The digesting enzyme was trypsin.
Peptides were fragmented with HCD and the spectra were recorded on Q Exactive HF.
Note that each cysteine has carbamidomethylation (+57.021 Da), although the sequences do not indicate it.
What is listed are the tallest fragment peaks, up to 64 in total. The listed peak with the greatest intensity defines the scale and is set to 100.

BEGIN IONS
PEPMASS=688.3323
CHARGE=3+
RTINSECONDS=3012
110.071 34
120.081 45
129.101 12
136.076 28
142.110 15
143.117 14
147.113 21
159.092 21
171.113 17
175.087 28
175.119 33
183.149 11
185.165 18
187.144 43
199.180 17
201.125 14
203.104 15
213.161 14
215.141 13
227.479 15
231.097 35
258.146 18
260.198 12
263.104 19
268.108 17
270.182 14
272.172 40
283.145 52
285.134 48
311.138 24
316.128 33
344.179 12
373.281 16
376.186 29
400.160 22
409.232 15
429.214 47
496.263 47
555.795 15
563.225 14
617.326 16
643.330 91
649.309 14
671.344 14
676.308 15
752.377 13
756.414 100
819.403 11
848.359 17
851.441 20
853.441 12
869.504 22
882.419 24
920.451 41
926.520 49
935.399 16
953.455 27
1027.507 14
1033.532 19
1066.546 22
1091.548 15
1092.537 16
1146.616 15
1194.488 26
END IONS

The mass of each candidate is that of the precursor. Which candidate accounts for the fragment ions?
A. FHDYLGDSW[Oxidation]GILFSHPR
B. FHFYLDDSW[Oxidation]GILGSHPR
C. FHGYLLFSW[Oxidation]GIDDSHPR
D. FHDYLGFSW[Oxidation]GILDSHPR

Best fit: A
Ion matches (b and y): 15 for A, 5 for B, 5 for C and 8 for D.

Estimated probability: 90%
Identified fragments:
y6 756.414
y5 643.330
y8 926.520
b2 285.134
y4 496.263
Imm-F 120.081
y2 272.172
Imm-H 110.071
y1 175.119
Imm-Y 136.076
b10 1194.488
b3 400.160
y7 869.504
Imm-W 159.092
b7 848.359
internal-LG 171.113
b8 935.399
b5 676.308
y3 409.232
y9-H2O^2 555.795
internal-LG-CO 143.117
b4 563.225